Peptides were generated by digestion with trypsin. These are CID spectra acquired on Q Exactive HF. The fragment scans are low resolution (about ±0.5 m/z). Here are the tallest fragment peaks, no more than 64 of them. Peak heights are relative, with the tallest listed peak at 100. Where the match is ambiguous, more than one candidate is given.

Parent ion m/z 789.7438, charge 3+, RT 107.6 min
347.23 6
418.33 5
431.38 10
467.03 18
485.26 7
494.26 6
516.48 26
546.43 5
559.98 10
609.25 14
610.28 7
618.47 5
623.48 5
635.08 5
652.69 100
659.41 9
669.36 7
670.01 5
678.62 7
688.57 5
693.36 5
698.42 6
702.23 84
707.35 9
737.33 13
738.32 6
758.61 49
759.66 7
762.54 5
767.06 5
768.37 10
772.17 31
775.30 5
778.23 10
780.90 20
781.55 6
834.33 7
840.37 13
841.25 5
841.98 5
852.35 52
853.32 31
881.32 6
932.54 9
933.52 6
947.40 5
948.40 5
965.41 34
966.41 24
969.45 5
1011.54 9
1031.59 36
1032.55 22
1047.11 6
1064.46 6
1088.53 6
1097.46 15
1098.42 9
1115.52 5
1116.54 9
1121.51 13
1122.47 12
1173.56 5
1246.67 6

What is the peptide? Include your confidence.
(tmtpro)-LSLQDAVSQGVIDQDM(ox)ATR
Probability correct: 99%

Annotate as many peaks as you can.
y3 347.23 | b1 418.33 | b5++ 431.38 | y4 494.26 | b7++ 516.48 | b8++ 559.98 | y5 609.25 | y5 M+1 610.28 | b3 618.47 | b10++ 652.69 | b11++ 702.23 | y6 737.33 | y6 M+1 738.32 | b12++ 758.61 | y7-H2O 834.33 | y7 852.35 | y7 M+1 853.32 | b6 932.54 | b6 M+1 933.52 | y8-H2O 947.40 | y8 965.41 | y8 M+1 966.41 | b7 1031.59 | b7 M+1 1032.55 | y9 1064.46 | b18++ 1097.46 | y10 1121.51 | y10 M+1 1122.47 | b9 1246.67

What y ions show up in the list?
y3, y4, y5, y6, y7, y8, y9 and y10.

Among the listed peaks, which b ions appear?
b1, b3, b5, b6, b7, b8, b9, b10, b11, b12 and b18.

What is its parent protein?
Desmoplakin (DSP, P15924), residues 2669 to 2687.

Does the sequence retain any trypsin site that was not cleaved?
Zero missed sites.